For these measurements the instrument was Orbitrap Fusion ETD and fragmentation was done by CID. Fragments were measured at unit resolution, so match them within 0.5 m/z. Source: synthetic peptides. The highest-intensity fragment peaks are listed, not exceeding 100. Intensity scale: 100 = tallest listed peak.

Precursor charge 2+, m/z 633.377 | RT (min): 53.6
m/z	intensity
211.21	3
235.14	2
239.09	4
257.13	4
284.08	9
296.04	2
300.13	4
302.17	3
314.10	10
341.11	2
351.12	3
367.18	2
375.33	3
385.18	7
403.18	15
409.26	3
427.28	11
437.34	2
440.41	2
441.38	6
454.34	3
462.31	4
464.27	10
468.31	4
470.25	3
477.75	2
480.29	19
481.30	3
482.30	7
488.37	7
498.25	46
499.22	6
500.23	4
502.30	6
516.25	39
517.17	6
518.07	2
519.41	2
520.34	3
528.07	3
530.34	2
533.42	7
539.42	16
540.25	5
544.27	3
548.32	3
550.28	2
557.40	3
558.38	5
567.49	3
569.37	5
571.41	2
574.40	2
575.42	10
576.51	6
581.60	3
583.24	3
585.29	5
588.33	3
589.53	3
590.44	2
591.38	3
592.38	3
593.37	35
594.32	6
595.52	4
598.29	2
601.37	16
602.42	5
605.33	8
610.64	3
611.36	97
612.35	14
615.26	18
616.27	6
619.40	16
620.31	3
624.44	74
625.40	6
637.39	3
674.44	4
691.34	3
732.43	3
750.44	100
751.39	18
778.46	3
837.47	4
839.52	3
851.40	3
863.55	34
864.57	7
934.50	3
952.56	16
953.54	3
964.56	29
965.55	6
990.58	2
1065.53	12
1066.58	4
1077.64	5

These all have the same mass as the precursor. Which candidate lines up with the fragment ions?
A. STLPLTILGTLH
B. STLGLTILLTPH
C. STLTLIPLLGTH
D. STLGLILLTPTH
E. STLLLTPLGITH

C (STLTLIPLLGTH).

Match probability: 0.99
Marked peaks:
* 239.09 = y2-H2O
* 257.13 = y2
* 284.08 = b3-H2O
* 302.17 = b3
* 314.10 = y3
* 385.18 = b4-H2O
* 403.18 = b4
* 427.28 = y4
* 488.37 = a5
* 498.25 = b5-H2O
* 499.22 = b5-H2O 13C
* 516.25 = b5
* 517.17 = b5 13C
* 539.42 = y10^2
* 540.25 = y5
* 601.37 = a6
* 611.36 = b6-H2O
* 612.35 = b6-H2O 13C
* 619.40 = y6-H2O
* 620.31 = y6-H2O 13C
* 624.44 = precursor-H2O^2
* 637.39 = y6
* 732.43 = y7-H2O
* 750.44 = y7
* 751.39 = y7 13C
* 839.52 = b8
* 863.55 = y8
* 864.57 = y8 13C
* 952.56 = b9
* 953.54 = b9 13C
* 964.56 = y9
* 965.55 = y9 13C
* 1077.64 = y10